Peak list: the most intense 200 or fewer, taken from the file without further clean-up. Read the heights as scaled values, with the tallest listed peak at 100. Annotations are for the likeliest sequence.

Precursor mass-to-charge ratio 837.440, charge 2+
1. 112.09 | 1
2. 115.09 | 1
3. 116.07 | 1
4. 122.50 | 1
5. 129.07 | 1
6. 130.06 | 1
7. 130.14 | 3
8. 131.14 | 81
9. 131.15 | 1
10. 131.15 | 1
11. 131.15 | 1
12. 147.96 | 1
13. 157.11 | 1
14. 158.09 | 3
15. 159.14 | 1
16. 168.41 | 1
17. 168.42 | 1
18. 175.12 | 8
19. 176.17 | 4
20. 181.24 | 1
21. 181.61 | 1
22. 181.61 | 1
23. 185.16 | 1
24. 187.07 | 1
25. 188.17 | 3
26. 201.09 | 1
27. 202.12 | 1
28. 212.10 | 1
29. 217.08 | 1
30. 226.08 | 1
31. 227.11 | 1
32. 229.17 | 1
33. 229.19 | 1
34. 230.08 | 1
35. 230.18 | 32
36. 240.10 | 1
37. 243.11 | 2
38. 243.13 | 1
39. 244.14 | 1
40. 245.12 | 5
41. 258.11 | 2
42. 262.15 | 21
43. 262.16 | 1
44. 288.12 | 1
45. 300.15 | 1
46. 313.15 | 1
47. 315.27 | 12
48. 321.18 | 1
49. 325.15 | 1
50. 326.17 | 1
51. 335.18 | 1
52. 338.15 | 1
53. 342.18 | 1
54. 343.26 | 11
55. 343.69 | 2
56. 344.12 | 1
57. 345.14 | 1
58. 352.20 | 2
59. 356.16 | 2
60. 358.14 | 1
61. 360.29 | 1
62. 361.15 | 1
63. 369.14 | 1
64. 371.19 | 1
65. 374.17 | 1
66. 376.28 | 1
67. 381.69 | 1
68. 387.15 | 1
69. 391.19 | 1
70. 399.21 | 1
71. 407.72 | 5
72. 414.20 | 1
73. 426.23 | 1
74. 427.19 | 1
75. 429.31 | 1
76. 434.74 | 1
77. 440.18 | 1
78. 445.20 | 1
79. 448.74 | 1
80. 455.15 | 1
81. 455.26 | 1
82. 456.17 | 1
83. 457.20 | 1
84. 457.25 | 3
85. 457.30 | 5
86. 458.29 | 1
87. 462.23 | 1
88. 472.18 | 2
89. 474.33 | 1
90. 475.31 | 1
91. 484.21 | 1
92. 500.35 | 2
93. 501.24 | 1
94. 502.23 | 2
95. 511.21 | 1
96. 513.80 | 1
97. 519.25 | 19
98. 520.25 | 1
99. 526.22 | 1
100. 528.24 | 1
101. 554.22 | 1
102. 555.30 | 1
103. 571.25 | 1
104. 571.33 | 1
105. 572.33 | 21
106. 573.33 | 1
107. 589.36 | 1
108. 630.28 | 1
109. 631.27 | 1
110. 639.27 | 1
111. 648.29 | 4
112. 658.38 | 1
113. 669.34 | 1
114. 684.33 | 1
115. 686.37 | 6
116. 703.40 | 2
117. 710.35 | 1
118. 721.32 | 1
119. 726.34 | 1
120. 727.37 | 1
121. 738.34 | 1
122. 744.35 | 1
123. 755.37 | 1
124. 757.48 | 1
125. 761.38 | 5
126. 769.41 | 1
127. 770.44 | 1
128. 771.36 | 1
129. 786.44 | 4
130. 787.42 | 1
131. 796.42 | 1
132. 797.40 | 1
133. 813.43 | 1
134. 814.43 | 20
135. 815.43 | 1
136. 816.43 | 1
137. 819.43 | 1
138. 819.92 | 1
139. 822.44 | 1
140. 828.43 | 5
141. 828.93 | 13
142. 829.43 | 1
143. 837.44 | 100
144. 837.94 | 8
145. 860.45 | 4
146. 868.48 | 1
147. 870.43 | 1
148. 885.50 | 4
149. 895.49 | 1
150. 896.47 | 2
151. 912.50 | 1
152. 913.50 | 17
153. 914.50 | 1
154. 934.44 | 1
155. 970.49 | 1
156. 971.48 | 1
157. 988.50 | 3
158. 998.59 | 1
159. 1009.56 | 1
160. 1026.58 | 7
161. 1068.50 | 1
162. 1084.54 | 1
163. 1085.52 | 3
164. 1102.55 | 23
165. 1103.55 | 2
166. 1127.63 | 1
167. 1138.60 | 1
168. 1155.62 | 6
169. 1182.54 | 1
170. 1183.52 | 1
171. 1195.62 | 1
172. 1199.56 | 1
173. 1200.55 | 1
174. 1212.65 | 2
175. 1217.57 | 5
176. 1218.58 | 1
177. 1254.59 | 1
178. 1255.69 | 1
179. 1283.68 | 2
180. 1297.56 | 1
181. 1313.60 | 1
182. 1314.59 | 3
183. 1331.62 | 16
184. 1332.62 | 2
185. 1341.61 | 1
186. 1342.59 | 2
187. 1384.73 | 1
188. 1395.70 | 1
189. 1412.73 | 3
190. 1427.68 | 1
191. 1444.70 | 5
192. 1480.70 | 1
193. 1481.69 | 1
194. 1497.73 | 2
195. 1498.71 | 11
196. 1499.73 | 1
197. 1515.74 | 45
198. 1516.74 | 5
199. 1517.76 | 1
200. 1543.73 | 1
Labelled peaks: 175.12: y1+ | 262.15: y2+ | 391.19: y3+ | 462.23: y4+ | 519.25: y5+ | 648.29: y6+ | 761.38: y7+ | 860.45: y8+ | 988.50: y9+ | 1102.55: y10+ | 1217.57: y11+ | 1331.62: y12+ | 457.30: b2+ | 572.33: b3+ | 686.37: b4+ | 814.43: b5+ | 913.50: b6+ | 1026.58: b7+ | 1155.62: b8+ | 1212.65: b9+ | 1283.68: b10+ | 1412.73: b11+ | 157.11: y1-H2O+ | 158.09: y1-NH3+ | 244.14: y2-H2O+ | 245.12: y2-NH3+ | 374.17: y3-NH3+ | 445.20: y4-NH3+ | 501.24: y5-H2O+ | 502.23: y5-NH3+ | 630.28: y6-H2O+ | 631.27: y6-NH3+ | 744.35: y7-NH3+ | 970.49: y9-H2O+ | 971.48: y9-NH3+ | 1084.54: y10-H2O+ | 1085.52: y10-NH3+ | 1199.56: y11-H2O+ | 1200.55: y11-NH3+ | 1313.60: y12-H2O+ | 1314.59: y12-NH3+ | 555.30: b3-NH3+ | 669.34: b4-NH3+ | 796.42: b5-H2O+ | 797.40: b5-NH3+ | 895.49: b6-H2O+ | 896.47: b6-NH3+ | 1009.56: b7-NH3+ | 1138.60: b8-NH3+ | 1195.62: b9-NH3+ | 1395.70: b11-NH3+ | 429.31: a2+ | 786.44: a5+ | 885.50: a6+ | 998.59: a7+ | 1127.63: a8+ | 1255.69: a10+ | 1384.73: a11+ | 828.43: precursor-H2O++ | 828.93: precursor-NH3++ | 837.44: precursor++ | 129.07: internal GA | 187.07: internal EG | 201.09: internal AE | 217.08: internal ES | 230.08: internal ND | 240.10: internal EGA-H2O | 243.11: internal NQ | 243.13: internal IE | 258.11: internal EGA | 288.12: internal AES | 300.15: internal IEG | 342.18: internal NQV | 344.12: internal NDN | 345.14: internal GAES | 358.14: internal DNQ | 371.19: internal IEGA | 387.15: internal EGAE | 455.26: internal NQVI | 457.20: internal DNQV | 472.18: internal NDNQ | 112.09: Imm-R-NH3 | 130.14: reporter | 131.14: reporter | 131.15: reporter | 131.15: reporter | 131.15: reporter | 520.25: y5+ M+1 | 573.33: b3+ M+1 | 815.43: b5+ M+1 | 816.43: b5+ M+2 | 829.43: precursor-NH3++ M+1 | 837.94: precursor++ M+1 | 914.50: b6+ M+1 | 1103.55: y10+ M+1 | 1218.58: y11+ M+1 | 1332.62: y12+ M+1
Matches: {"[TMT6plex]-INDNQVIEGAESR": "99%"}
Molecular formula: C66[13C]4H117N20[15N]O26
Intensity explained: 70%
Species: Escherichia coli

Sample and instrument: Sampled organism(s): Escherichia coli. The sample: strain: DH5-alpha; material: cell lysate digest; medium: LB broth. Enzymatic digestion was performed using trypsin. The instrument in this experiment was Orbitrap Fusion; ions were fragmented by HCD.